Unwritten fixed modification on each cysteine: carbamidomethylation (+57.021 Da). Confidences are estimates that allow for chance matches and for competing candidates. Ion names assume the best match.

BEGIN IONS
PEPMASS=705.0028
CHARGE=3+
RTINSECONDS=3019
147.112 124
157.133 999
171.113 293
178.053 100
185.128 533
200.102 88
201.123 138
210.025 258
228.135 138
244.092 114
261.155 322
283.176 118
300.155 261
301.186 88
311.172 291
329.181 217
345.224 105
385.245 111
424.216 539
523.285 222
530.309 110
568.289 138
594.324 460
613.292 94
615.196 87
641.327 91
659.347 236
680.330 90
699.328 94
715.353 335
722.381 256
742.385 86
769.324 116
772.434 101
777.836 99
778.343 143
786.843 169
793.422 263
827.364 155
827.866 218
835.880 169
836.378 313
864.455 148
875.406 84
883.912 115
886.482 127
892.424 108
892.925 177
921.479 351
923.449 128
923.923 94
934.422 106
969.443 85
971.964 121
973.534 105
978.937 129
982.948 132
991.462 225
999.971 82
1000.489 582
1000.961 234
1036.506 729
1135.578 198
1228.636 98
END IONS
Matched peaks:
y14^2 836.378
b2 171.113
b4-H2O 311.172
b15^2 793.422
y18-H2O^2 991.462
y14-NH3^2 827.866
b4 329.181
y15^2 892.925
y13^2 786.843
y14-H2O^2 827.364
y13-H2O^2 isotope 778.343
b3 228.135
y17^2 971.964
y15-H2O^2 883.912
y2-NH3 244.092
int IRPY 530.309
y16-H2O^2 934.422
y13-H2O^2 777.836
prec-NH3^3 699.328
a4 301.186
y5 615.196
Best hit: LGGTIVNIRPYQADSNEQN with an aluminium ion in place of three protons (+23.958 Da) (unlocalised)
Reliability: possible, 40%
Observed mass: 2111.987 Da

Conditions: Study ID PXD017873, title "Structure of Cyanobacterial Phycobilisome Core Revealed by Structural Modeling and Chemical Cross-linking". The sample analysed here came from Synechocystis sp. PCC 6803 substr. GT-S. Experimental condition: treatment: BS3 chemical cross-linking. The digestion used trypsin. Source instrument: Q Exactive HF.